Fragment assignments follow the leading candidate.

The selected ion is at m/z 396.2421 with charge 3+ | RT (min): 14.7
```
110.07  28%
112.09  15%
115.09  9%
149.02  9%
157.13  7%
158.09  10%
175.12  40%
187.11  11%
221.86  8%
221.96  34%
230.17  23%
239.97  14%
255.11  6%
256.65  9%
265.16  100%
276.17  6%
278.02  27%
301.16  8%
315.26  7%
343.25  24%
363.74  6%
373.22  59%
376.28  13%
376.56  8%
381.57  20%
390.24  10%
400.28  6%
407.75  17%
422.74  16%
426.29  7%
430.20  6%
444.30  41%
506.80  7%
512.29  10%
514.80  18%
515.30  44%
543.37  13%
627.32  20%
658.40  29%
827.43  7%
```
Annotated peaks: y1 +R at 175.12, y2 +T at 276.17, y3 +P at 373.22, y3²⁺ at 187.11, y4²⁺ +R at 265.16, y7²⁺ +TVD at 422.74, b1 +[+229.1629]-I at 343.25, b2 +T at 444.30, b3 +V at 543.37, b4 +D at 658.40, b5²⁺ +R at 407.75, b7²⁺ +PT at 506.80, y1-NH3 at 158.09, y4-NH3 at 512.29, y4-NH3²⁺ at 256.65, y5-NH3 at 627.32, y7-NH3 at 827.43, b2-H2O at 426.29, a1 at 315.26, precursor-H2O³⁺ at 390.24, imm. R-NH3 at 112.09, cleaved tag at 230.17
Best hit: [+229.1629]-ITVDRPTR
P(correct): 0.99
Formula: C48[13C]4H92N15[15N]O15 | Calculated mass: 1185.7033 Da | Precursor error: +1.0 ppm | Matched intensity: 64% | Backbone bonds with an ion: 7 of 7 | Neutral mass: 1185.704 Da | Residues whose order the peaks leave open: none

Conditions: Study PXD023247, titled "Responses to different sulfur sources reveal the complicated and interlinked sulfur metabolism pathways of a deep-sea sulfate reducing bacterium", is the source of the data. Species sampled: Oceanidesulfovibrio marinus. Recorded for this sample: run type: fraction series; strain: CS1; material: cells. Peptides were produced with trypsin as the protease. Spectra were acquired by HCD fragmentation; the instrument was Q Exactive Plus.